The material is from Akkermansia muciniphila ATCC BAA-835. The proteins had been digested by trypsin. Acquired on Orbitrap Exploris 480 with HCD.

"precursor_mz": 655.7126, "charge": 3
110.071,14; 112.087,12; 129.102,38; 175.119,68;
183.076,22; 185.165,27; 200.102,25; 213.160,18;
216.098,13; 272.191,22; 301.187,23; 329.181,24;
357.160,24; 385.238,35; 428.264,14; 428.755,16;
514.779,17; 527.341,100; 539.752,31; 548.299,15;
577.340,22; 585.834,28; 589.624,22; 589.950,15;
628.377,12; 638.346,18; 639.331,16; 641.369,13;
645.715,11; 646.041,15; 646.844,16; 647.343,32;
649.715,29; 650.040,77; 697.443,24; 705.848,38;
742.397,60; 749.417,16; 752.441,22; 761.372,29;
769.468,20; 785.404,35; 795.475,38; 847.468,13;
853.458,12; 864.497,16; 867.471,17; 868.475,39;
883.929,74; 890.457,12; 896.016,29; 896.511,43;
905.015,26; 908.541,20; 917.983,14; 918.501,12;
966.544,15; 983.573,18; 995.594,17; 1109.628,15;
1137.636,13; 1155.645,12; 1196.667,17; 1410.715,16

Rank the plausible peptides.
LVLRPSEISNSPEVIRR
Assignment confidence: 99%

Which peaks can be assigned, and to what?
112.087 -> Imm-R-17 | 175.119 -> y1 | 185.165 -> a2 | 213.160 -> b2 | 272.191 -> y4^2 | 385.238 -> y6^2 | 428.755 -> y7^2 | 585.834 -> y10^2 | 649.715 -> parent-18^3 | 650.040 -> parent-17^3 | 742.397 -> y13^2 | 752.441 -> y6-17 | 769.468 -> y6 | 795.475 -> b7 | 868.475 -> y15-17^2 | 896.016 -> b16^2 | 896.511 -> b16^2 M+1 | 995.594 -> b9 | 1109.628 -> b10 | 1196.667 -> b11

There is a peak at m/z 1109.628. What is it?
The peak at m/z 1109.628 is b10: the first 10 residues (LVLRPSEISN), charge 1+.

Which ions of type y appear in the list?
y1, y4, y6, y7, y10 and y13.

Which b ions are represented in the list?
b2, b7, b9, b10, b11 and b16.